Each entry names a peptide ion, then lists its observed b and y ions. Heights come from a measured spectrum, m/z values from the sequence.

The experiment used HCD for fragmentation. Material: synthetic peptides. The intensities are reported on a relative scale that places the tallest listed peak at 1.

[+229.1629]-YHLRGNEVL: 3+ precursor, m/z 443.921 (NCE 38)
132.102/0.27 <y1>;231.170/0.03 <y2>;265.650/0.04 <b2++>;393.234/0.10 <b1>;400.242/0.09 <b4++>
428.753/0.04 <b5++>;485.775/0.73 <b6++>;530.292/0.13 <b2>;550.296/1.00 <b7++>;599.830/0.02 <b8++>
643.377/0.04 <b3>

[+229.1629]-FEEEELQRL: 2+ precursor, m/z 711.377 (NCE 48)
132.102/0.14 <y1>;288.203/0.23 <y2>;377.239/0.65 <b1>;416.262/0.58 <y3>;506.281/0.82 <b2>
529.346/0.20 <y4>;635.324/0.98 <b3>;658.388/0.11 <y5>;764.366/1.00 <b4>;787.431/0.08 <y6>
893.409/0.68 <b5>;916.473/0.05 <y7>;1006.493/0.05 <b6>;1045.516/0.04 <y8>

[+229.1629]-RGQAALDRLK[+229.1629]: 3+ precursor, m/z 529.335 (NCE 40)
286.179/0.06 <b3++>;323.234/1.00 <y3++>;357.216/0.14 <b5++>;376.276/0.77 <y1>;386.271/0.16 <b1>
413.758/0.07 <b6++>;471.272/0.48 <b7++>;489.360/0.42 <y2>;508.327/0.11 <y7++>;549.323/0.19 <b8++>
600.867/0.33 <y9++>;642.388/0.11 <b4>;713.426/0.07 <b5>;941.537/0.27 <b7>

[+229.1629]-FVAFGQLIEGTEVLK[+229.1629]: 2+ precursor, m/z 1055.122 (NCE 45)
376.276/0.35 <y1>;377.239/1.00 <b1>;476.307/0.72 <b2>;489.360/0.19 <y2>;547.344/0.56 <b3>
588.428/0.08 <y3>;694.413/0.20 <b4>;717.471/0.03 <y4>;751.434/0.18 <b5>;818.518/0.02 <y5>
875.540/0.05 <y6>;879.493/0.34 <b6>;992.577/0.12 <b7>;1004.583/0.03 <y7>;1105.661/0.03 <b8>
1117.667/0.01 <y8>;1234.703/0.01 <b9>

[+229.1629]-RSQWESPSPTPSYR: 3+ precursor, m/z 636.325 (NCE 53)
175.119/1.00 <y1>;193.639/0.27 <b1++>;237.155/0.20 <b2++>;261.637/0.05 <y4++>;301.185/0.31 <b3++>
338.182/0.20 <y2>;386.271/0.20 <b1>;394.224/0.13 <b4++>;425.214/0.15 <y3>;458.746/0.33 <b5++>
473.303/0.49 <b2>;502.262/0.15 <b6++>;522.267/0.46 <y4>;550.788/0.03 <b7++>;594.304/0.02 <b8++>
601.362/0.15 <b3>;623.315/0.06 <y5>;720.367/0.12 <y6>;787.441/0.05 <b4>;807.400/0.06 <y7>
904.452/0.04 <y8>;916.484/0.07 <b5>;991.484/0.02 <y9>;1003.516/0.03 <b6>

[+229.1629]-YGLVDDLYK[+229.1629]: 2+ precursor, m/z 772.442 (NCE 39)
376.276/1.00 <y1>;384.229/0.03 <y4++>;393.234/0.63 <b1>;450.255/0.69 <b2>;539.339/0.52 <y2>
563.339/0.70 <b3>;652.423/0.69 <y3>;662.407/0.27 <b4>;767.450/0.43 <y4>;777.434/0.46 <b5>
882.477/0.22 <y5>;892.461/0.80 <b6>;981.545/0.13 <y6>;1005.545/0.18 <b7>;1094.630/0.04 <y7>
1151.651/0.17 <y8>;1168.609/0.09 <b8>

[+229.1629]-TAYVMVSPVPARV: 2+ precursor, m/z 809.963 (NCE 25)
331.218/0.74 <b1>;402.255/0.58 <b2>;442.277/0.56 <y4>;565.318/0.83 <b3>;638.398/0.57 <y6>
664.387/0.84 <b4>;725.430/0.94 <y7>;795.427/0.92 <b5>;824.499/0.52 <y8>;894.496/1.00 <b6>
955.539/0.93 <y9>;981.528/0.49 <b7>;1054.608/0.60 <y10>;1177.649/0.67 <b9>;1217.671/0.59 <y11>
1288.708/0.63 <y12>

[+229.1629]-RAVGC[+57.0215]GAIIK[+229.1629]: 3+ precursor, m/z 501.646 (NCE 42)
193.639/0.07 <b1++>;229.158/0.04 <b2++>;307.203/0.05 <b4++>;376.276/1.00 <y1>;387.218/0.11 <b5++>
415.729/0.30 <b6++>;451.247/0.37 <b7++>;489.360/0.84 <y2>;507.789/0.12 <b8++>;556.377/0.02 <b3>
564.331/0.03 <b9++>;602.444/0.21 <y3>;613.398/0.03 <b4>;730.502/0.07 <y5>;773.429/0.03 <b5>
830.450/0.15 <b6>;901.488/0.22 <b7>;947.555/0.03 <y7>;1014.572/0.09 <b8>

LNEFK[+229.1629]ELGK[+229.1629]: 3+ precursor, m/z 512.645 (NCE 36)
228.134/0.24 <b2>;357.177/0.10 <b3>;376.276/0.31 <y1>;433.297/1.00 <y2>;516.845/0.48 <y5++>
546.381/0.36 <y3>;590.379/0.49 <y6++>;654.900/0.45 <y7++>;675.424/0.26 <y4>;711.922/0.25 <y8++>
861.503/0.01 <b5>;990.546/0.02 <b6>

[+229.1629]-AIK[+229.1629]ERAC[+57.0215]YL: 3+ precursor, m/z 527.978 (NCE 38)
295.165/0.66 <y2>;301.207/0.50 <b1>;386.278/0.80 <b3++>;414.291/0.18 <b2>;450.800/1.00 <b4++>
455.196/0.09 <y3>;564.369/0.39 <b6++>;584.821/0.20 <y7++>;641.363/0.25 <y8++>;644.384/0.09 <b7++>
682.334/0.23 <y5>;725.916/0.05 <b8++>;811.377/0.07 <y6>;1168.635/0.02 <y7>

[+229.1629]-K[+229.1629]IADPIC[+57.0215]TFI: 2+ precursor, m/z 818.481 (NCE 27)
279.170/0.13 <y2>;380.218/0.04 <y3>;492.318/0.04 <b5++>;540.249/0.14 <y4>;548.860/0.26 <b6++>
587.428/0.03 <b1>;628.875/0.56 <b7++>;679.399/0.96 <b8++>;700.512/0.04 <b2>;750.385/0.34 <y6>
752.934/1.00 <b9++>;771.549/0.07 <b3>;865.412/0.02 <y7>;886.576/0.52 <b4>;983.629/0.02 <b5>
1096.713/0.19 <b6>;1256.744/0.07 <b7>;1357.791/0.05 <b8>

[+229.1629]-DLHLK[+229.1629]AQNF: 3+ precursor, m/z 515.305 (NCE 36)
166.086/0.14 <y1>;280.129/0.06 <y2>;298.174/0.69 <b3++>;345.197/0.54 <b1>;354.716/0.12 <b4++>
458.281/1.00 <b2>;533.345/0.62 <b5++>;568.863/0.30 <b6++>;595.340/0.80 <b3>;632.893/0.15 <b7++>
689.914/0.07 <b8++>;708.424/0.12 <b4>;836.483/0.19 <y5>;949.567/0.11 <y6>

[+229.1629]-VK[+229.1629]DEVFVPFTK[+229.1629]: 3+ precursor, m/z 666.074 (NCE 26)
361.226/0.19 <y4++>;376.276/0.03 <y1>;401.265/0.15 <b3++>;410.760/0.03 <y5++>;465.787/0.05 <b4++>
477.323/0.05 <y2>;515.321/0.12 <b5++>;588.855/0.30 <b6++>;624.392/0.09 <y3>;638.389/1.00 <b7++>
686.916/0.02 <b8++>;721.445/0.60 <y4>;760.450/0.03 <b9++>;820.513/0.04 <y5>;834.492/0.01 <y10++>
967.581/0.04 <y6>;1029.635/0.01 <b5>;1066.650/0.01 <y7>;1176.703/0.03 <b6>;1195.692/0.04 <y8>
1275.771/0.09 <b7>

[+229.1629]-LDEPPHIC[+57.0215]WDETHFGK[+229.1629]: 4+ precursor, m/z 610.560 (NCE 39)
290.686/0.01 <y3++>;343.254/0.06 <b1>;359.216/0.21 <y4++>;376.276/0.13 <y1>;409.740/0.07 <y5++>
433.297/0.96 <y2>;458.281/0.43 <b2>;459.748/0.49 <b6++>;474.261/0.03 <y6++>;516.290/0.11 <b7++>
531.775/0.04 <y7++>;553.603/0.02 <y11+++>;580.366/1.00 <y3>;585.954/0.02 <y12+++>;587.324/0.95 <b3>
596.305/0.21 <b8++>;618.305/0.04 <y13+++>;620.624/0.02 <b13+++>;624.814/0.06 <y8++>;684.377/0.20 <b4>
689.345/0.04 <b9++>;704.829/0.12 <y9++>;717.424/0.13 <y4>;746.858/0.21 <b10++>;761.372/0.08 <y10++>
781.429/0.02 <b5>;811.380/0.10 <b11++>;818.472/0.05 <y5>;829.901/0.03 <y11++>;861.903/0.04 <b12++>
878.427/0.02 <y12++>;918.488/0.08 <b6>;947.515/0.01 <y6>;1031.572/0.03 <b7>;1062.542/0.02 <y7>